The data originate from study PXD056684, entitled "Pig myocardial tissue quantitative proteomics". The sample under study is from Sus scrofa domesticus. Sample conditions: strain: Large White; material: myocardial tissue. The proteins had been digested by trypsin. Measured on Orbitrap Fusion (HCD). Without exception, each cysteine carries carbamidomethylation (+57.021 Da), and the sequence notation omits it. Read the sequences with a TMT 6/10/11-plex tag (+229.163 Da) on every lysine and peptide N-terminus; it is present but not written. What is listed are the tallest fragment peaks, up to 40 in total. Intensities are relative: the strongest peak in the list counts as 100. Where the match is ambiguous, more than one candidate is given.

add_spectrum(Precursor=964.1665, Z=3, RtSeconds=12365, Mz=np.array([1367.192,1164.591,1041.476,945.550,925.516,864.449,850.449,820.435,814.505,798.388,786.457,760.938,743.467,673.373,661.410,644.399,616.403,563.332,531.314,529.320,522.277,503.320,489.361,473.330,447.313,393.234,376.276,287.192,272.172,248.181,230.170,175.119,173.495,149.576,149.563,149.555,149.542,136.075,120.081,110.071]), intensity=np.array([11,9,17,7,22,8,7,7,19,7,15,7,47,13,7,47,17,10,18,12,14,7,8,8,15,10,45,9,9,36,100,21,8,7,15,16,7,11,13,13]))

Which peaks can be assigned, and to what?
y1 (175.119); y4 (563.332); y6 (820.435); y10 2+ (760.938); y13 2+ (925.516); b1 (393.234); b2 (522.277); b4 (798.388); b6 (1041.476); b10 2+ (864.449); b15 2+ (1164.591); imm F (120.081); imm Y (136.075); cleaved tag (230.170)

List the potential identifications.
YEFEQDLSEKLTEQELQFR
Conf.: firm